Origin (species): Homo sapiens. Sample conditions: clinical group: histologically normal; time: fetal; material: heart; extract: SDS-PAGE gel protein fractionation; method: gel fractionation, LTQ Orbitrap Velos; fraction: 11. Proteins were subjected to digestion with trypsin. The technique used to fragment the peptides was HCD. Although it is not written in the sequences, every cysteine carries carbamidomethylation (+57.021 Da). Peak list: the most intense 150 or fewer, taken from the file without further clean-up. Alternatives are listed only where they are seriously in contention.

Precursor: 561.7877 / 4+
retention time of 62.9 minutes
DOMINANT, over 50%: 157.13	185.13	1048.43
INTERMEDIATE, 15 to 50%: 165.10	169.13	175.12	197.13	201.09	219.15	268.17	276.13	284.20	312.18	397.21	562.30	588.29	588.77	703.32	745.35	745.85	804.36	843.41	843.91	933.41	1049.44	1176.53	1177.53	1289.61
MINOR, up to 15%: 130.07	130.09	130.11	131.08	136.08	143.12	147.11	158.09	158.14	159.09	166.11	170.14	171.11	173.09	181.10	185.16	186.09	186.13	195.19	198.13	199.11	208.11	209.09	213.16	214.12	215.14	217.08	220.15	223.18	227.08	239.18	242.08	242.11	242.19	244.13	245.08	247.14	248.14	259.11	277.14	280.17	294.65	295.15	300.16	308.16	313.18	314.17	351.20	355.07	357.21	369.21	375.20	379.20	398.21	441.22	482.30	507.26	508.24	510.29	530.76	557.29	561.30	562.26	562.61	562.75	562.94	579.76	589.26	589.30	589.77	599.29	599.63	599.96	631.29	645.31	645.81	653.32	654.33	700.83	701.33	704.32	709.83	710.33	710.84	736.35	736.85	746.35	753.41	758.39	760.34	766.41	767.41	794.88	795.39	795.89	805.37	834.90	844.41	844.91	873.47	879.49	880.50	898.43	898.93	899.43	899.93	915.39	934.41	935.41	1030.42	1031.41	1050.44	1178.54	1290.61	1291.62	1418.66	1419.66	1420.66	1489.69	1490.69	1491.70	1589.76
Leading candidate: ALVFQPVAELKDQ(deam)TDFEHR [0.99]
Elemental formula: C101H154N26O32 | Calculated monoisotopic mass: 2243.1222 Da | Explained intensity: 80% | Bonds covered: 16 of 18 | From protein: ATP-dependent 6-phosphofructokinase, muscle type (PFKM, P08237) | Residues: 717-735 | Taxon: Homo sapiens
Interpreted peaks: 175.12 -> y1, 312.18 -> y2, 441.22 -> y3, 588.29 -> y4, 294.65 -> y4++, 703.32 -> y5, 804.36 -> y6, 933.41 -> y7, 1048.43 -> y8, 1176.53 -> y9, 588.77 -> y9++, 1289.61 -> y10, 645.31 -> y10++, 1418.66 -> y11, 709.83 -> y11++, 1489.69 -> y12, 745.35 -> y12++, 794.88 -> y13++, 843.41 -> y14++, 185.13 -> b2, 284.20 -> b3, 158.09 -> y1-NH3, 295.15 -> y2-NH3, 915.39 -> y7-H2O, 1030.42 -> y8-H2O, 1031.41 -> y8-NH3, 579.76 -> y9-H2O++, 700.83 -> y11-H2O++, 736.35 -> y12-H2O++, 834.90 -> y14-NH3++, 898.43 -> y15-H2O++, 898.93 -> y15-NH3++, 157.13 -> a2, 143.12 -> VA-CO internal, 169.13 -> PV-CO internal, 171.11 -> VA internal, 173.09 -> AE-CO internal, 185.16 -> LV-CO internal, 197.13 -> PV internal, 201.09 -> AE internal, 213.16 -> LV internal, 217.08 -> TD internal, 219.15 -> VF-CO internal, 242.19 -> LK internal, 244.13 -> KD internal, 245.08 -> DQ(deam) internal, 247.14 -> VF internal, 248.14 -> FQ-CO internal, 268.17 -> PVA internal, 276.13 -> FQ internal, 300.16 -> VAE internal, 314.17 -> AEL internal, 357.21 -> LKD internal, 375.20 -> VFQ internal, 397.21 -> PVAE internal, 510.29 -> PVAEL internal, 158.14 -> a2 13C, 170.14 -> PV-CO internal 13C, 186.13 -> b2 13C, 198.13 -> PV internal 13C, 220.15 -> VF-CO internal 13C, 277.14 -> FQ internal 13C, 313.18 -> y2 13C, 398.21 -> PVAE internal 13C, 589.26 -> y9++ 13C, 589.77 -> y9++ 13C2, 645.81 -> y10++ 13C, 701.33 -> y11-H2O++ 13C, 704.32 -> y5 13C, 710.33 -> y11++ 13C, 710.84 -> y11++ 13C2, 736.85 -> y12-H2O++ 13C, 745.85 -> y12++ 13C, 746.35 -> y12++ 13C2, 795.39 -> y13++ 13C, 795.89 -> y13++ 13C2, 805.37 -> y6 13C, 843.91 -> y14++ 13C, 844.41 -> y14++ 13C2, 844.91 -> y14++ 13C3, 899.43 -> y15-NH3++ 13C, 899.93 -> y15-NH3++ 13C2, 934.41 -> y7 13C, 935.41 -> y7 13C2, 1049.44 -> y8 13C, 1050.44 -> y8 13C2, 1177.53 -> y9 13C, 1178.54 -> y9 13C2, 1290.61 -> y10 13C, 1291.62 -> y10 13C2, 1419.66 -> y11 13C, 1420.66 -> y11 13C2, 1490.69 -> y12 13C, 1491.70 -> y12 13C2